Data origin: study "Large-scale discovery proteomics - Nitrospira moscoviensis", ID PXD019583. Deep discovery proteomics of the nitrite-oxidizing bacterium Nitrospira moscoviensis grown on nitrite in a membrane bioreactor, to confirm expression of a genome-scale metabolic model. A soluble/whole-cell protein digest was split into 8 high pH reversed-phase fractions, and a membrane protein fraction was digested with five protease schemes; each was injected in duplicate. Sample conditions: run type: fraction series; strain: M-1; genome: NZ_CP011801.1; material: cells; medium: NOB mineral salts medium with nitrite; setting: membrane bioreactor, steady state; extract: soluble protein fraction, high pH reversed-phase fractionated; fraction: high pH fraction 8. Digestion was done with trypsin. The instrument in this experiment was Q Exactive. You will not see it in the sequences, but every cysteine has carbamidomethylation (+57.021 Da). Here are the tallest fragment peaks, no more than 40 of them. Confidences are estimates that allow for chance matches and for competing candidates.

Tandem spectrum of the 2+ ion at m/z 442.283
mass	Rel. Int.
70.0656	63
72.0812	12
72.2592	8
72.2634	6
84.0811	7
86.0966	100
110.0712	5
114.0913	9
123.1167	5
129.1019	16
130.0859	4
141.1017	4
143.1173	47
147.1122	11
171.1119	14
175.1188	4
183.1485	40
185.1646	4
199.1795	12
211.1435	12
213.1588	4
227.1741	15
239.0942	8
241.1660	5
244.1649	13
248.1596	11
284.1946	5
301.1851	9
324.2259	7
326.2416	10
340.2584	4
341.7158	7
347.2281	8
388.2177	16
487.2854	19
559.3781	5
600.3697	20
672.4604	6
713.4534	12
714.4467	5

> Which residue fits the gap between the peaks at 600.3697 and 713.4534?
The distance between the peaks is 113.0837, which fits the residue mass of leucine or isoleucine (L/I), 113.0841.

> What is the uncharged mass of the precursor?
Take the m/z, subtract 1.00728, multiply what remains by 2, and you get 882.551 Da.

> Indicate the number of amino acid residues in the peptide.
Its length is 9 residues.

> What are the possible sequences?
GLLLVSGPK
Probability correct: 0.99

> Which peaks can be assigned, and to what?
147.1122  y1
244.1649  y2
301.1851  y3
388.2177  y4
487.2854  y5
600.3697  y6
713.4534  y7
171.1119  b2
284.1946  b3
129.1019  y1-H2O
130.0859  y1-NH3
143.1173  a2
185.1646  LV-CO internal
199.1795  LL-CO internal
213.1588  LV internal
227.1741  LL internal
326.2416  LLV internal
340.2584  LLL internal
70.0656  imm P
72.0812  imm V
84.0811  imm K-NH3
86.0966  imm L/I

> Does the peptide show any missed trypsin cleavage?
No missed sites.

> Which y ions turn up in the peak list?
y1, y2, y3, y4, y5, y6 and y7.

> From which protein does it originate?
Putative Aminomethyltransferase, glycine cleavage system T protein (NITMOv2_0944, A0A0K2G8U3), residues 156 to 164.